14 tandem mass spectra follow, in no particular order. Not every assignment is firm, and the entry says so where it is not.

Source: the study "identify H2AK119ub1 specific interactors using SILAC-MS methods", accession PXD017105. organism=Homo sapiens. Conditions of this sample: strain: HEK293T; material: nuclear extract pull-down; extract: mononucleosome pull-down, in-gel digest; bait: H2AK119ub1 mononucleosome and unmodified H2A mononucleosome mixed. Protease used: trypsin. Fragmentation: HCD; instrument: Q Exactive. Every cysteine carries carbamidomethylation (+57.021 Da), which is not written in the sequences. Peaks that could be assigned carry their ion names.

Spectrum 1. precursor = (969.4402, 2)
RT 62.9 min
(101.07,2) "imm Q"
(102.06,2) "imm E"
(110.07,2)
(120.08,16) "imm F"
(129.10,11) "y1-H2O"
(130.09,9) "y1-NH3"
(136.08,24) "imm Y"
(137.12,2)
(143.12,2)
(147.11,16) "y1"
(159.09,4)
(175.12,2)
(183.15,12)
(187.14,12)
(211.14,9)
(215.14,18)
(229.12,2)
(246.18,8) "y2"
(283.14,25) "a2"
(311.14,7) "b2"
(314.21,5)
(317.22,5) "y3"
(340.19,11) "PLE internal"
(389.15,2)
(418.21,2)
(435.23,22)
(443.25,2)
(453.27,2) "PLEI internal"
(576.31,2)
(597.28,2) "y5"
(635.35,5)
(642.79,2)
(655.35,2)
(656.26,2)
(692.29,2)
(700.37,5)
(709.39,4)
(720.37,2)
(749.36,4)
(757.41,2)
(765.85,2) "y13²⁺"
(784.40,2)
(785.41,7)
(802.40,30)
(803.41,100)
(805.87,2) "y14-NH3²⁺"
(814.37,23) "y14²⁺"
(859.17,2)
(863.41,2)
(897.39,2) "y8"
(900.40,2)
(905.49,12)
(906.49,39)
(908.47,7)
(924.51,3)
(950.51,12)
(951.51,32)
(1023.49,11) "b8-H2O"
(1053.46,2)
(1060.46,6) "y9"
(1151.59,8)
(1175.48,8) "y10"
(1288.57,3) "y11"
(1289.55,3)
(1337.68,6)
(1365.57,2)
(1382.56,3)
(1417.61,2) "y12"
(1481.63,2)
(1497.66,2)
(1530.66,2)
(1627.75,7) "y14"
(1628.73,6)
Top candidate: FYPLEIDYGQDEEAVK with a sodium ion in place of a proton (+21.982 Da) (unlocalised)
Reliability: highly likely
Close rivals: -

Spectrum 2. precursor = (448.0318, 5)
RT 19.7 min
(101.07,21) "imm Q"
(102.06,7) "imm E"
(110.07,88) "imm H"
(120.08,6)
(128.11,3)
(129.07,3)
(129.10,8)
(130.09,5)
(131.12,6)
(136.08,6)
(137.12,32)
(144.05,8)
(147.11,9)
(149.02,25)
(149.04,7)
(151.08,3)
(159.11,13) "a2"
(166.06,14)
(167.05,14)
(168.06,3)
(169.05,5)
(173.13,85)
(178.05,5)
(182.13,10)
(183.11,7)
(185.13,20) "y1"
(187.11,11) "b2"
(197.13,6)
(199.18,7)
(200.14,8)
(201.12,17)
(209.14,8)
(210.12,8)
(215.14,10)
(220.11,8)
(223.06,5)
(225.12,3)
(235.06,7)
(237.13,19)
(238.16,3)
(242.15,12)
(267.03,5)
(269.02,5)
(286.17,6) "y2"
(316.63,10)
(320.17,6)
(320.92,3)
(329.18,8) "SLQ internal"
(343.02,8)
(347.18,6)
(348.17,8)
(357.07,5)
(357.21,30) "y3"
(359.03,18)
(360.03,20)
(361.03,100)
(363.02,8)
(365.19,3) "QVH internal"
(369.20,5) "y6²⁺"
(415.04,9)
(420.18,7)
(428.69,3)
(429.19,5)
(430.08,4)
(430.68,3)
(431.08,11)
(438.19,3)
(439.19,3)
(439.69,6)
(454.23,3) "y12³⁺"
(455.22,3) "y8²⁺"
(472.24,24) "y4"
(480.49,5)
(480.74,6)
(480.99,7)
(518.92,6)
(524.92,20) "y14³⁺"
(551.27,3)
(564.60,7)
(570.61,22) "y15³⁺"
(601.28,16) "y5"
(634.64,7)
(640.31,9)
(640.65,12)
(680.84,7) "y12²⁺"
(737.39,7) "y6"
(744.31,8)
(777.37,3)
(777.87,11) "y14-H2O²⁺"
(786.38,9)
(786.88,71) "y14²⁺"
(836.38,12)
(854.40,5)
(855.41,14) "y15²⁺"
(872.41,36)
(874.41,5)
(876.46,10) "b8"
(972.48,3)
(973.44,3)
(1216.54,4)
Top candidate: VSLQVHPDR[Label:13C(6)15N(4)]VGEGDK[Label:13C(6)15N(2)]EDATR[Label:13C(6)15N(4)]
Reliability: almost certain
Close rivals: -

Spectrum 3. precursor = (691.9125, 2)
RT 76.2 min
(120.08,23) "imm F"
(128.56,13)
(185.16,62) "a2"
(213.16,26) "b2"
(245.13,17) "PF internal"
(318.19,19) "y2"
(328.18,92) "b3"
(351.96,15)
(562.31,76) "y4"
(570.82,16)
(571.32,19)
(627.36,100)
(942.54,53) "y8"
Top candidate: LVDLPLGLPFYK[Label:13C(6)15N(2)]
Reliability: highly likely
Close rivals: -

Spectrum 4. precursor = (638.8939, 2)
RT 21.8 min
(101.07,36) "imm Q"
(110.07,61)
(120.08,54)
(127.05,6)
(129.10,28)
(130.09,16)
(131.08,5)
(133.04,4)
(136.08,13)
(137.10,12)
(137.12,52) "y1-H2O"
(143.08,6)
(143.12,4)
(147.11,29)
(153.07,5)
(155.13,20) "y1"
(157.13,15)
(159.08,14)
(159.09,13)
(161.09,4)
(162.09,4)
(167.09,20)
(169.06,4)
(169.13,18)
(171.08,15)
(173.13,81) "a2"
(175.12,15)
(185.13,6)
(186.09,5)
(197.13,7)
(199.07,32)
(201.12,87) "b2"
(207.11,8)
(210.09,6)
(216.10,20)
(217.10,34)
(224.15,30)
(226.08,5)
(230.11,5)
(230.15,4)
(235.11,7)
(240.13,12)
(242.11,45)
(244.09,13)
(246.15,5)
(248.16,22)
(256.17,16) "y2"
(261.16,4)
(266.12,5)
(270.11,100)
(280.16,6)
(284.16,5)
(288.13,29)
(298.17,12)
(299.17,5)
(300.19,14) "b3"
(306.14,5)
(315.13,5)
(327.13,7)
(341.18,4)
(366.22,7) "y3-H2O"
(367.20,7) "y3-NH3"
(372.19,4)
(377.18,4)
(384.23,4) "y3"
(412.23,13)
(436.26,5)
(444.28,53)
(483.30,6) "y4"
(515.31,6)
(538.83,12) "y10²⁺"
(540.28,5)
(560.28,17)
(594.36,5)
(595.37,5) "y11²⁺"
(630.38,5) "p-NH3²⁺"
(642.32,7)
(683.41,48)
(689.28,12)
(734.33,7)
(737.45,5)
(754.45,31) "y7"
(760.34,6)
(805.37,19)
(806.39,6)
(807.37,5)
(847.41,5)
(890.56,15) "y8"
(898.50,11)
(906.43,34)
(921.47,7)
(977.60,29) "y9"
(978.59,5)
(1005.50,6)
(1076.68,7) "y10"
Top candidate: SLVSK[Label:13C(6)15N(2)]GTLVQTK[Label:13C(6)15N(2)]
Reliability: almost certain
Close rivals: -

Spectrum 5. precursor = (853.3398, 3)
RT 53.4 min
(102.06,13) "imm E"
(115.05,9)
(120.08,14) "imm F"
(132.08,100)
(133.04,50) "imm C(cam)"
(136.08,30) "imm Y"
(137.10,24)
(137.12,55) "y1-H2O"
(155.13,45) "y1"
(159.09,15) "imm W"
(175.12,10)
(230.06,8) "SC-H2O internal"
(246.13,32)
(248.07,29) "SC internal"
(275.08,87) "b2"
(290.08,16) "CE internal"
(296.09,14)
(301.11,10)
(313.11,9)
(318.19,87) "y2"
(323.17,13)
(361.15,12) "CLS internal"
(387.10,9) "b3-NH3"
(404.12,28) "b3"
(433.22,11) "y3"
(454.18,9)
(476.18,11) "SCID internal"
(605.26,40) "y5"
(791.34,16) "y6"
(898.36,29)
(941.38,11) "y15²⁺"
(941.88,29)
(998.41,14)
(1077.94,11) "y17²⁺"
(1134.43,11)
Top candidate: NCECLSCIDCGK[Label:13C(6)15N(2)]DFWGDDYK[Label:13C(6)15N(2)]
Reliability: highly likely
Close rivals: -

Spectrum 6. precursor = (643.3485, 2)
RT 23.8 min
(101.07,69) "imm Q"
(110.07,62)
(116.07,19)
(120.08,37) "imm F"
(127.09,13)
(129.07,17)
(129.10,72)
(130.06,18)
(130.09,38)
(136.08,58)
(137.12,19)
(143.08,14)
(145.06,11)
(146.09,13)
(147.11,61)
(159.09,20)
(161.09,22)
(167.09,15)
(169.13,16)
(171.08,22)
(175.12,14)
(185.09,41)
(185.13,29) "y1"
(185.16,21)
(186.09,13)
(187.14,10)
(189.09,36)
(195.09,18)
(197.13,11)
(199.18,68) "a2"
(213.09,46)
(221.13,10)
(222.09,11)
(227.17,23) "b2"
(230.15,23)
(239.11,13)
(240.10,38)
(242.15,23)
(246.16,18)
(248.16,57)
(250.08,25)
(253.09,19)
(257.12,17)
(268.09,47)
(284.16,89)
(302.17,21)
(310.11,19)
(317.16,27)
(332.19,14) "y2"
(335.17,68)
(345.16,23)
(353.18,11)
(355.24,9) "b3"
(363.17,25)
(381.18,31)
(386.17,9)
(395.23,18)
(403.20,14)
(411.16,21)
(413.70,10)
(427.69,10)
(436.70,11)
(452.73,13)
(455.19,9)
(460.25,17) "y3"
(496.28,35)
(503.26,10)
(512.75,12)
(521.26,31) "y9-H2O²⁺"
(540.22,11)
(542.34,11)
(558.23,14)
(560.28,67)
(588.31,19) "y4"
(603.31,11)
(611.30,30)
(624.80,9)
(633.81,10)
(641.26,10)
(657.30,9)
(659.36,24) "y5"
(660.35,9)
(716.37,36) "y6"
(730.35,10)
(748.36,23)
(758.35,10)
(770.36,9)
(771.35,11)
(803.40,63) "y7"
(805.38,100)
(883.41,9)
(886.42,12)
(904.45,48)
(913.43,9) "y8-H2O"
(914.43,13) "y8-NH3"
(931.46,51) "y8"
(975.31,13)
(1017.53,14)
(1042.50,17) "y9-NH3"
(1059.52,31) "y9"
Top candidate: LLQQSGAQQFR[Label:13C(6)15N(4)]
Reliability: almost certain
Close rivals: -

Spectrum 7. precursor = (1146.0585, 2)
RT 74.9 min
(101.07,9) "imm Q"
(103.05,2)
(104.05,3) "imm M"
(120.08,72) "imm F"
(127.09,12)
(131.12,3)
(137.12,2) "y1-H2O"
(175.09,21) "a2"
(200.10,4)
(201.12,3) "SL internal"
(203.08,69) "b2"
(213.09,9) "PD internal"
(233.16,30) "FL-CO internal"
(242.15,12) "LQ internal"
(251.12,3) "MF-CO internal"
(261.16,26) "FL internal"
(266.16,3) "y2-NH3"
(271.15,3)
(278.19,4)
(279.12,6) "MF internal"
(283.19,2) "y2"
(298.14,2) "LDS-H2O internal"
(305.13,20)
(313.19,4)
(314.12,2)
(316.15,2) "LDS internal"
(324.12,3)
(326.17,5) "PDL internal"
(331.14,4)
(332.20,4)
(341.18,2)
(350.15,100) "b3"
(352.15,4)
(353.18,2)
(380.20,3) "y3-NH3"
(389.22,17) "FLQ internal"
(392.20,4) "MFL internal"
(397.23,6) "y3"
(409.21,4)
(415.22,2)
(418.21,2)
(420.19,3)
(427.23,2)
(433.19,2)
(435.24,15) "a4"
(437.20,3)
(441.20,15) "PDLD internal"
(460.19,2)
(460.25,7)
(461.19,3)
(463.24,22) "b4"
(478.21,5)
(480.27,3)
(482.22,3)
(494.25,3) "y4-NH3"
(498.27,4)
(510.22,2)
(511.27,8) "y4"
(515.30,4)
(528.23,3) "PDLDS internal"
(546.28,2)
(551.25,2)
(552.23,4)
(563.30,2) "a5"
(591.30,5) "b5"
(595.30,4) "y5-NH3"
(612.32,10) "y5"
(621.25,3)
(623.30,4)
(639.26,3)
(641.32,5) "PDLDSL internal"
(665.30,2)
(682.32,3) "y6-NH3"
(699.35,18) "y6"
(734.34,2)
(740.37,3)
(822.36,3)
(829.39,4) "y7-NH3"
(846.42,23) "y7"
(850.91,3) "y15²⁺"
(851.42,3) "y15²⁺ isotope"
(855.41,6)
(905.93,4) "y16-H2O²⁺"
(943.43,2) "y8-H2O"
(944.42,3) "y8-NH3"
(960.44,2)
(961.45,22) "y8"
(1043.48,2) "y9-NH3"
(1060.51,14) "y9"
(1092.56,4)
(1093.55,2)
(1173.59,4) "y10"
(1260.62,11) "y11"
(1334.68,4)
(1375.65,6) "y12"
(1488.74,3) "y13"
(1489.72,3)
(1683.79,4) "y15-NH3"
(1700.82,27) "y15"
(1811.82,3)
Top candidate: AMFLQPDLDSLVDFSTNNQK[Label:13C(6)15N(2)]
Reliability: almost certain
Close rivals: -

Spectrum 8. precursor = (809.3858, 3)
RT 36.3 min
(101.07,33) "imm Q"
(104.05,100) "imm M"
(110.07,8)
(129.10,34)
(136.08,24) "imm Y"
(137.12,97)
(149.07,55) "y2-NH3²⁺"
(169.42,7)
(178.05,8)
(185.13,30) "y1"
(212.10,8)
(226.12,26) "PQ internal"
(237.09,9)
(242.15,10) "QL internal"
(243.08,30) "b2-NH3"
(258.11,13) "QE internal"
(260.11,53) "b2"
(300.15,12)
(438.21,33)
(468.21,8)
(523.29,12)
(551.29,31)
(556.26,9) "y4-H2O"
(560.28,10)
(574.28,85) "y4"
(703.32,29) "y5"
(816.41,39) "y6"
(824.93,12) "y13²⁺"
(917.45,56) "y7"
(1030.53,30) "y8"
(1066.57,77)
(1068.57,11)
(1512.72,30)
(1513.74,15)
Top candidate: MQQENM[Oxidation]K[Label:13C(6)15N(2)]PQEQLTLEPYER[Label:13C(6)15N(4)]
Reliability: highly likely
Close rivals: -

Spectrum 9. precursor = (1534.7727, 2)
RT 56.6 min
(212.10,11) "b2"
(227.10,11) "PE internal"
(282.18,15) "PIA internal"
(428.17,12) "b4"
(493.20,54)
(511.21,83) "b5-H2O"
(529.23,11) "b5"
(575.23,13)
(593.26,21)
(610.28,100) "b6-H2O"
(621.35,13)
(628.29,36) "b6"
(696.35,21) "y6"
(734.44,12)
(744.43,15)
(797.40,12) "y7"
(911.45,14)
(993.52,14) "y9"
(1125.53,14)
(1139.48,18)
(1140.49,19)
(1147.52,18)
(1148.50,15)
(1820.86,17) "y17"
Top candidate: NPESTVPIAPELPPSTSTEQPVTPEPTSR[Label:13C(6)15N(4)]
Reliability: highly likely
Close rivals: -

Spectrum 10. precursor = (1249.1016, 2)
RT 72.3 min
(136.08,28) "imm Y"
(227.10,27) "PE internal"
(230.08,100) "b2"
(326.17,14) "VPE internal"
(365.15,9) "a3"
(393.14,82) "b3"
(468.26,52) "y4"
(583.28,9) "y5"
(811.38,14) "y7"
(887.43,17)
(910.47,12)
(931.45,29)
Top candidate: DNYVPEVSALDQEIIEVDPDTK[Label:13C(6)15N(2)]
Reliability: about even
Close rivals: -

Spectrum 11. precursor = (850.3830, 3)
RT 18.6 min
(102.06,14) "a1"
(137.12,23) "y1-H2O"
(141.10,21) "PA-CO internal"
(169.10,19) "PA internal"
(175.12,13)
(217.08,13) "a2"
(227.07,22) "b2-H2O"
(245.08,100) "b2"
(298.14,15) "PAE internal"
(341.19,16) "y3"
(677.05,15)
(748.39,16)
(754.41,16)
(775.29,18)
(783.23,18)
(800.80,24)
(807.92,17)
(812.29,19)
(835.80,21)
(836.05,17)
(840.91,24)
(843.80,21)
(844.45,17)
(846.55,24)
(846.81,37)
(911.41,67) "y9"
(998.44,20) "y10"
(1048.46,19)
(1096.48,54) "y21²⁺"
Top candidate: EDLPAENGETK[Label:13C(6)15N(2)]TEESPASDEAGEK[Label:13C(6)15N(2)]
Reliability: about even
Close rivals: -

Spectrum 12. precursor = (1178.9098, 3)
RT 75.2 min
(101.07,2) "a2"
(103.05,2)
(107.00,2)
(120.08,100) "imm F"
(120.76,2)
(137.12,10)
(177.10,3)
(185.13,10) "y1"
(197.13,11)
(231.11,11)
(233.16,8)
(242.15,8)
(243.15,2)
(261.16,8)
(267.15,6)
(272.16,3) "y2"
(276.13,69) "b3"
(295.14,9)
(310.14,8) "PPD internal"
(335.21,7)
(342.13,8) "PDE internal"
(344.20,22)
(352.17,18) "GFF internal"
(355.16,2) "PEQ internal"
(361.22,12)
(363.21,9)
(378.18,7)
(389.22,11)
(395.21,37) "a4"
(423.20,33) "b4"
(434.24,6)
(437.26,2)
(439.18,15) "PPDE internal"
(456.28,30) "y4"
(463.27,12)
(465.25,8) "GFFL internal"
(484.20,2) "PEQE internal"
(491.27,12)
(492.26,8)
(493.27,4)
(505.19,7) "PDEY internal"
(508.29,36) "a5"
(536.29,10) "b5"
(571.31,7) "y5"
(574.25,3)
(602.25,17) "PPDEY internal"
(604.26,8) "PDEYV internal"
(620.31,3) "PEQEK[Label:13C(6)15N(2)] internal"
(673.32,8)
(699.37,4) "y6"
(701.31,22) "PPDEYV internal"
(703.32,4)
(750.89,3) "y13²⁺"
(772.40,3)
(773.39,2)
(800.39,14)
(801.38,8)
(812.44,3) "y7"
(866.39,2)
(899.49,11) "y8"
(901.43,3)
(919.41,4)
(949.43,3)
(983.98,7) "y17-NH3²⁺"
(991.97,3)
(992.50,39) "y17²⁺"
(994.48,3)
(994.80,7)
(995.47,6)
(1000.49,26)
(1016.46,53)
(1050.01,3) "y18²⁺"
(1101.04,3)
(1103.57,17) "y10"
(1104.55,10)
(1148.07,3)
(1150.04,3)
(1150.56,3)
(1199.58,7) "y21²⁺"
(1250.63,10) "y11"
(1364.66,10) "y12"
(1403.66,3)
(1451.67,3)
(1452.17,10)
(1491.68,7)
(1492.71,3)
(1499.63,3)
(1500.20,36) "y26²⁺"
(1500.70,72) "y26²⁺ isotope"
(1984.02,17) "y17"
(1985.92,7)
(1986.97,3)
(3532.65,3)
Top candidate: AGFFLPPDEYVVTDPEQEK[Label:13C(6)15N(2)]NFGFSLQDALSR[Label:13C(6)15N(4)]
Reliability: almost certain
Close rivals: -

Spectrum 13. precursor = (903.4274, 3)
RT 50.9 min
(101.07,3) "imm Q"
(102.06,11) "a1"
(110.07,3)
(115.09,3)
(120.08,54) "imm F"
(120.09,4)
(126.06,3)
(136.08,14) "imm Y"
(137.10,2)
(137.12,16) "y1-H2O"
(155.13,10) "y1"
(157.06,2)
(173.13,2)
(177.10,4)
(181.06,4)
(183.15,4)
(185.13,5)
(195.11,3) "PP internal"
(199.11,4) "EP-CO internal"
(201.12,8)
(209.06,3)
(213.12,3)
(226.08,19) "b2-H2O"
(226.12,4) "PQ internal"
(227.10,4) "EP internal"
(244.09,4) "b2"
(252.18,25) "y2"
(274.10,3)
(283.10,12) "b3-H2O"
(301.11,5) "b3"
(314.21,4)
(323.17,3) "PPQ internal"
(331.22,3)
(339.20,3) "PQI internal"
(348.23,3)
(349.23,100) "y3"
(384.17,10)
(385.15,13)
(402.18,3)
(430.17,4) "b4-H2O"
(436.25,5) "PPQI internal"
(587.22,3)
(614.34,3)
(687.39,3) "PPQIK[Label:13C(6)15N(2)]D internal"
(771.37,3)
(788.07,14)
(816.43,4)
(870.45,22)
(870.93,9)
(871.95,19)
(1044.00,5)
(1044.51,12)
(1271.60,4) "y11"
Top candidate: ENGFSSPPQIK[Label:13C(6)15N(2)]DEPEDDGYFVPPK[Label:13C(6)15N(2)]
Reliability: highly likely
Close rivals: -

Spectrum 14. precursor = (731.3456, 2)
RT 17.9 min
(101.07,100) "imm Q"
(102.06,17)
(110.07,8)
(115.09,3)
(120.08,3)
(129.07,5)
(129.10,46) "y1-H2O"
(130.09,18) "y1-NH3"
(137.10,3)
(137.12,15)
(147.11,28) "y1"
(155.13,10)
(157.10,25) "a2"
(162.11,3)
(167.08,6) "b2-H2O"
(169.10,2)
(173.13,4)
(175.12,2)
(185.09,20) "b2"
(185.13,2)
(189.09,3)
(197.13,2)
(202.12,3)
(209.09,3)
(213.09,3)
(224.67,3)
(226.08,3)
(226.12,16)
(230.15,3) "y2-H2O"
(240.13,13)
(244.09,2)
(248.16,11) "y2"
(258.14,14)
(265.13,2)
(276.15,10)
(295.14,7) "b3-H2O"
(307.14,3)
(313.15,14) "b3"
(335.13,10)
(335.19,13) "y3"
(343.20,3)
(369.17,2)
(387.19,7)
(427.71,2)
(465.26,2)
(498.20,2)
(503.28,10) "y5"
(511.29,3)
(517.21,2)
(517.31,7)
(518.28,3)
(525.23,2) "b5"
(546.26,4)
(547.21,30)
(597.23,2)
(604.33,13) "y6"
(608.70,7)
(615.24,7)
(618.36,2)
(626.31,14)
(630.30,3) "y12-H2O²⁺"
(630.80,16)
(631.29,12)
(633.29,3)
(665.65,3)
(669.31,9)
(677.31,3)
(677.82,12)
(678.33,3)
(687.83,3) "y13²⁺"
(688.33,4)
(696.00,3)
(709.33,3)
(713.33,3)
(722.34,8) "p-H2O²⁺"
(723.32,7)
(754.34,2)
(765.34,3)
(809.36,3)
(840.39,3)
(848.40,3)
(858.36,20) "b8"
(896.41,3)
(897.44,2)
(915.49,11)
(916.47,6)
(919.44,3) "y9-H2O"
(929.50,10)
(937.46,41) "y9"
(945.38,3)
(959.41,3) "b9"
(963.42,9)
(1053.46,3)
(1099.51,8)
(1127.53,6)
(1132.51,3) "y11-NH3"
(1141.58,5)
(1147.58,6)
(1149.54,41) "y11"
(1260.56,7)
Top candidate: SPQPDPVDTPASTK, carrying a sodium ion in place of a proton (+21.982 Da) at an undetermined site
Reliability: highly likely
Close rivals: -